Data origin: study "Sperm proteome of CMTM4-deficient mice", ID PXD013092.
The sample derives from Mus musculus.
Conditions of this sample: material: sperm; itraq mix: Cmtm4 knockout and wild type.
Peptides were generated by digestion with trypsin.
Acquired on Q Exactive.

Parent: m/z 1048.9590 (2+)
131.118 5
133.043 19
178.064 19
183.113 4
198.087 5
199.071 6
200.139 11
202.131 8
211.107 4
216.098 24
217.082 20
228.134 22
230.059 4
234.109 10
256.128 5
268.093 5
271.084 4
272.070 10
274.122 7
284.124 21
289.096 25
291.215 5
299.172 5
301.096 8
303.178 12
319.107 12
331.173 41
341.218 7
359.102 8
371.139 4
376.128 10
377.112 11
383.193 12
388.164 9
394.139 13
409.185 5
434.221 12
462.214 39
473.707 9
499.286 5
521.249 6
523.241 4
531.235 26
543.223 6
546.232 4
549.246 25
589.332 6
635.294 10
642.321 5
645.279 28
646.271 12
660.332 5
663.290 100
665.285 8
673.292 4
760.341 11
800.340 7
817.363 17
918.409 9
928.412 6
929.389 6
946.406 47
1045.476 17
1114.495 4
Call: [iTRAQ4plex]-GEMSNPGEVC[Carbamidomethyl]SALNLC[Carbamidomethyl]QS (secure)
Modifications: an iTRAQ 4-plex tag on the N-terminus, carbamidomethylation on C10 and carbamidomethylation on C16; Formula: C80[13C]3H137N24[15N]O32S3; Bond coverage: 11 of 17; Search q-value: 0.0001; Protein: Prosaposin (Psap, Q61207); Position in protein: 123-140; Taxon: Mus musculus; Precursor neutral mass: 2095.903 Da; Peptide ends: one end was not made by the enzyme
Fragment matches:
131.118 5 unassigned
133.043 19 imm C(cam)
178.064 19 unassigned
183.113 4 unassigned
198.087 5 unassigned
199.071 6 unassigned
200.139 11 int(LN-CO)
202.131 8 b1
211.107 4 unassigned
216.098 24 y2-H2O
217.082 20 y2-NH3
228.134 22 int(LN)
230.059 4 unassigned
234.109 10 y2
256.128 5 unassigned
268.093 5 unassigned
271.084 4 unassigned
272.070 10 unassigned
274.122 7 int(LC[Carbamidomethyl])
284.124 21 int(PGE)
289.096 25 int(C[Carbamidomethyl]Q)
291.215 5 unassigned
299.172 5 int(ALN)
301.096 8 int(C[Carbamidomethyl]SA-H2O)
303.178 12 a2
319.107 12 int(C[Carbamidomethyl]SA)
331.173 41 b2
341.218 7 int(LNL)
359.102 8 unassigned
371.139 4 unassigned
376.128 10 y3-H2O
377.112 11 y3-NH3
383.193 12 int(PGEV)
388.164 9 int(NLC[Carbamidomethyl])
394.139 13 y3
409.185 5 unassigned
434.221 12 a3
462.214 39 b3
473.707 9 unassigned
499.286 5 unassigned
521.249 6 a4
523.241 4 unassigned
531.235 26 b4-H2O
543.223 6 int(PGEVC[Carbamidomethyl])
546.232 4 unassigned
549.246 25 b4
589.332 6 unassigned
635.294 10 a5
642.321 5 unassigned
645.279 28 b5-H2O
646.271 12 unassigned
660.332 5 unassigned
663.290 100 b5
665.285 8 unassigned
673.292 4 unassigned
760.341 11 b6
800.340 7 b7-NH3
817.363 17 b7
918.409 9 a8
928.412 6 unassigned
929.389 6 unassigned
946.406 47 b8
1045.476 17 b9
1114.495 4 unassigned